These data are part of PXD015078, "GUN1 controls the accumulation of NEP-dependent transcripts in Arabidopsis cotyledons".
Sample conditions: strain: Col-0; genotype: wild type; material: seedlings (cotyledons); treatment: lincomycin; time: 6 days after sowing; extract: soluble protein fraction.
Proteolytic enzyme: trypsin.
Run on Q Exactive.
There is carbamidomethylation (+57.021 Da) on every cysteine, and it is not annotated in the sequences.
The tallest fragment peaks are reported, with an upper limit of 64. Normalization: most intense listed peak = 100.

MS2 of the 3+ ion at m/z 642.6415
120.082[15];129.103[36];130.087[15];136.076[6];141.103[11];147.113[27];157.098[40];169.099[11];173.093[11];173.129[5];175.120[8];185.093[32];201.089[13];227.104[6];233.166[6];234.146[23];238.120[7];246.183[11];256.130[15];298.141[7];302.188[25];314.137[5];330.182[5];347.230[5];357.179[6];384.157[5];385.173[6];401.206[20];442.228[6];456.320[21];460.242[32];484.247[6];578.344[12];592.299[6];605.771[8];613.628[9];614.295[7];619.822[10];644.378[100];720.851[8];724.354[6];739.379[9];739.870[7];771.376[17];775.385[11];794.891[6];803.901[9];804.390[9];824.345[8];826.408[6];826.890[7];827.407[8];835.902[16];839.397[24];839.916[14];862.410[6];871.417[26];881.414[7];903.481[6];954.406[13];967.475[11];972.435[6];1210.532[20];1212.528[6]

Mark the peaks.
157.098: a2, 129.103: y1-H2O, 185.093: b2, 147.113: y1, 871.417: y16++, 771.376: y14++, 835.902: y15++, 130.087: y1-NH3, 256.130: b3, 246.183: y2, 967.475: y8, 775.385: y7-CH4SO, 619.822: y11++, 739.379: y14-CH4SO++, 613.628: y17+++, 803.901: y15-CH4SO++, 720.851: y13++, 238.120: b3-H2O, 298.141: internal PAE, 826.890: y15-H2O++, 484.247: y8++, 903.481: y8-CH4SO, 357.179: a4, 724.354: y6, 385.173: b4, 862.410: y16-H2O++, 347.230: y3

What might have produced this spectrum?
  SPAETSDASLKDTM(+15.99)ETVK, 99%